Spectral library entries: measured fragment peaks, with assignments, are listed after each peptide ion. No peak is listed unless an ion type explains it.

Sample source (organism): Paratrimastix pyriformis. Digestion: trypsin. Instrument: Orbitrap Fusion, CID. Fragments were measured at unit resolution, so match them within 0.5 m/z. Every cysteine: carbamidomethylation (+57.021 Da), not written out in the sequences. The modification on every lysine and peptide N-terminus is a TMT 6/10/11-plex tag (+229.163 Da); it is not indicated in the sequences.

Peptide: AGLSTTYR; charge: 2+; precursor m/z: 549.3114
158.03: 677 <y1-NH3>, 175.18: 3356 <y1>, 273.30: 1656 <a1>, 301.33: 2350 <b1>, 321.22: 3726 <y2-NH3>,
338.19: 1351 <y2>, 358.21: 1622 <b2>, 422.24: 1223 <y3-NH3>, 439.28: 736 <y3>, 443.25: 1478 <a3>,
471.27: 3334 <b3>, 558.30: 2072 <b4>, 627.32: 2222 <y5>, 641.46: 1867 <b5-H2O>, 659.30: 3584 <b5>,
740.36: 1175 <y6>, 742.38: 4485 <b6-H2O>, 760.40: 10000 <b6>, 797.39: 6510 <y7>, 905.38: 2478 <b7-H2O>,
923.48: 5950 <b7>
Confidence: 99%

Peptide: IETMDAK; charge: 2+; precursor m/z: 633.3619
315.32: 652 <a1>, 343.23: 1475 <b1>, 376.32: 1042 <y1>, 447.38: 10000 <y2>, 448.39: 453 <y2 isotope>,
472.29: 1932 <b2>, 562.19: 1132 <y3>, 573.35: 933 <b3>, 574.21: 248 <b3 isotope>, 624.45: 2595 <p-H2O++>,
693.20: 1338 <y4>, 704.43: 441 <b4>, 794.41: 2517 <y5>, 795.53: 190 <y5 isotope>, 819.48: 9824 <b5>,
890.47: 654 <b6>, 905.55: 249 <y6-H2O>, 923.51: 3098 <y6>
Confidence: 99%

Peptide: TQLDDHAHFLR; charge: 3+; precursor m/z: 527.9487
175.11: 472 <y1>, 288.27: 363 <y2>, 322.31: 894 <y5++>, 390.87: 6177 <y6++>, 435.37: 1766 <y3>,
439.27: 1510 <y7-H2O++>, 448.33: 7837 <y7++>, 459.34: 436 <b2>, 470.23: 3625 <b6++>, 505.76: 2957 <y8++ or b7++>,
522.05: 10000 <p-H2O+++>, 572.29: 5752 <y4 or b3>, 643.34: 3352 <y5>, 644.42: 590 <y5 isotope>, 647.84: 1395 <b9++>,
687.54: 6348 <b4>, 704.54: 1799 <b10++>, 802.39: 4136 <b5>, 803.54: 729 <b5 isotope>, 939.43: 358 <b6>
Confidence: 99%

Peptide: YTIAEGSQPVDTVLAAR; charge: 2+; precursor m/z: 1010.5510
393.43: 2313 <b1>, 494.24: 5488 <b2>, 495.21: 1841 <b2 isotope>, 589.21: 1614 <b3-H2O>, 607.27: 4094 <b3>,
630.29: 10000 <y6>, 631.26: 4170 <y6 isotope>, 678.32: 6382 <b4>, 679.24: 1565 <b4 isotope>, 807.42: 7139 <b5>,
808.54: 4819 <b5 isotope>, 864.44: 1818 <b6>, 941.44: 7603 <y9>, 951.40: 1584 <b7>, 1001.87: 5864 <p-H2O++>,
1052.53: 1355 <y10-NH3>, 1061.53: 1923 <b8-H2O>, 1079.57: 4607 <b8>, 1213.65: 7949 <y12>, 1214.77: 7490 <y12 isotope>,
1342.76: 2646 <y13>, 1362.66: 1323 <a11>, 1390.78: 5459 <b11>, 1413.78: 4456 <y14>, 1526.93: 2169 <y15>,
1627.93: 1740 <y16>
Confidence: 99%

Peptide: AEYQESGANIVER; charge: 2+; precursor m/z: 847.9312
273.31: 986 <a1>, 301.29: 2171 <b1>, 402.39: 1341 <a2>, 430.23: 6573 <b2>, 516.22: 910 <y4>,
565.32: 1525 <a3>, 593.26: 4784 <b3>, 613.43: 952 <y5-NH3>, 630.17: 972 <y5>, 693.27: 1811 <a4>,
701.32: 723 <y6>, 721.33: 5444 <b4>, 758.31: 2392 <y7>, 822.40: 1408 <a5>, 839.02: 8795 <p-H2O++>,
937.36: 2032 <b6>, 974.48: 3737 <y9>, 994.43: 1121 <b7>, 1065.55: 1528 <b8>, 1102.70: 4023 <y10>,
1103.52: 758 <y10 isotope>, 1179.63: 4927 <b9>, 1180.50: 694 <b9 isotope>, 1265.73: 10000 <y11>, 1292.76: 3406 <b10>,
1376.67: 667 <y12-H2O>, 1391.74: 2196 <b11>, 1394.69: 4784 <y12>, 1520.80: 4108 <b12>, 1521.62: 958 <b12 isotope>
Confidence: 99%